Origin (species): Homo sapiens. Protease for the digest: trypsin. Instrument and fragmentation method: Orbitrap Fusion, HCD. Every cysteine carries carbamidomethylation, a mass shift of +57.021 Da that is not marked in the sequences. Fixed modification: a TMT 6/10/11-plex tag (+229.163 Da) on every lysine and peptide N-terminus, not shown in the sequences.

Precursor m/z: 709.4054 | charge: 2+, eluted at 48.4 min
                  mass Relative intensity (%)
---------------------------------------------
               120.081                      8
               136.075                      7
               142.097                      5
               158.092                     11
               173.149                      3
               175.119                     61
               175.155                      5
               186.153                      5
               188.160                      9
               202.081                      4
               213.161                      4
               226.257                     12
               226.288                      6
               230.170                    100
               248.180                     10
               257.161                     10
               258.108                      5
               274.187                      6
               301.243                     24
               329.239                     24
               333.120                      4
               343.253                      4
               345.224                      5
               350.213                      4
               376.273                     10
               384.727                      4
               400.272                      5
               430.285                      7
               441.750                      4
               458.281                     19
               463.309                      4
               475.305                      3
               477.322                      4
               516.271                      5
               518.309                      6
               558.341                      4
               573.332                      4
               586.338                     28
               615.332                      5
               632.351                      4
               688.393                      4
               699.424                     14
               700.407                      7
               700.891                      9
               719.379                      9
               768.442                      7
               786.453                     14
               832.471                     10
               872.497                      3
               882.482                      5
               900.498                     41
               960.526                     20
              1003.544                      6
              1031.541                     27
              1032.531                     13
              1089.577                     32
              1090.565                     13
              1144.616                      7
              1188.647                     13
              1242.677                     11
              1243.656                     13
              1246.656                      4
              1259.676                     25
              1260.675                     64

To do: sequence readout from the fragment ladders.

A neutral mass of 1416.796 Da follows from the precursor at m/z 709.4054 with charge 2+.

y ions: C-terminus first, starting mass water plus a proton (19.018):
y1 175.119: +156.101 = R
y2 274.187: +99.068 = V
y4 518.309: +244.122 = possibly F + P, or L/I + M
y5 632.351: +114.042 = N
y6 719.379: +87.028 = S
y7 832.471: +113.092 = L/I
y8 960.526: +128.055 = Q
y9 1089.577: +129.051 = E
Delta mass, final y ion to intact peptide (MH+): 328.23 = V with the terminal +229.16

Beginning at a proton (1.007), read the b ions from the N-terminus:
b1 329.239: +328.232 = V with the terminal +229.16
b2 458.281: +129.042 = E
b3 586.338: +128.057 = Q
b4 699.424: +113.086 = L/I
b5 786.453: +87.029 = S
b6 900.498: +114.045 = N
b7 1031.541: +131.043 = M
b8 1144.616: +113.075 = L/I
Last b ion to whole peptide (MH+, less water): 255.18 = possibly R + V

It matches VEQLSNMIVR, which is 1416.796 Da by calculation. Note that the steps do not separate L from I.

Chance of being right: 0.99
Peak identities: 158.092 = y1-NH3; 175.119 = y1; 202.081 = int. SN; 213.161 = int. IV; 230.170 = whole tag; 257.161 = y2-NH3; 258.108 = int. EQ; 274.187 = y2; 301.243 = a1; 329.239 = b1; 333.120 = int. SNM; 430.285 = a2; 458.281 = b2; 518.309 = y4; 558.341 = a3; 586.338 = b3; 615.332 = y5-NH3; 632.351 = y5; 699.424 = b4; 700.407 = precursor-H2O++; 700.891 = precursor-NH3++; 719.379 = y6; 768.442 = b5-H2O; 786.453 = b5; 832.471 = y7; 872.497 = a6; 882.482 = b6-H2O; 900.498 = b6; 960.526 = y8; 1003.544 = a7; 1031.541 = b7; 1089.577 = y9; 1144.616 = b8